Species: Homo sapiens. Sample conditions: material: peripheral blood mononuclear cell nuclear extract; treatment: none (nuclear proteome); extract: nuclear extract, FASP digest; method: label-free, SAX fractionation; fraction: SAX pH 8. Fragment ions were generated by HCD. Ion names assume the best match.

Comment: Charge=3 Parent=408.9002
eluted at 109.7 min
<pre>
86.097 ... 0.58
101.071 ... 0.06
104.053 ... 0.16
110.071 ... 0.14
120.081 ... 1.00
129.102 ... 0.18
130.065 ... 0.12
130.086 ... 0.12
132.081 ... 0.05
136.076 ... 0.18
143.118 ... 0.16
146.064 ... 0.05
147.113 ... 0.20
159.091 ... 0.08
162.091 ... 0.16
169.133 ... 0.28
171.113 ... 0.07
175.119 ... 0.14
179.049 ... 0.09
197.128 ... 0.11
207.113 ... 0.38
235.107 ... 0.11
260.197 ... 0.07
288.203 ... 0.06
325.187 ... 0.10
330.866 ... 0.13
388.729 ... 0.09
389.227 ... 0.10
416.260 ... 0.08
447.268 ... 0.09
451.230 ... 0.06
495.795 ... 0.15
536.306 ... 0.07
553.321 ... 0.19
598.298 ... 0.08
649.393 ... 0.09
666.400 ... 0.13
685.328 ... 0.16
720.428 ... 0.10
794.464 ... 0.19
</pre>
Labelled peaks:
- 175.119: y1
- 288.203: y2
- 416.260: y3
- 553.321: y4
- 666.400: y5
- 794.464: y6
- 447.268: y7²⁺
- 495.795: y8²⁺
- 330.866: y8³⁺
- 235.107: b2
- 207.113: a2
- 169.133: int(PV-CO)
- 197.128: int(PV)
- 325.187: int(PVQ)
- 86.097: L/I immonium
- 101.071: Q immonium
- 110.071: H immonium
- 120.081: F immonium
Match: FSPVQLHQLR
Confidence: 99%
Modifications: none
Molecular formula: C56H89N17O14
Intensity explained: 62%
Source protein: SWI/SNF-related matrix-associated actin-dependent regulator of chromatin subfamily A member 2 (SMARCA2, P51531)
Residues: 174-183
Protein's organism: Homo sapiens
Measured neutral mass: 1223.679 Da
Order taken from the database: F1-S2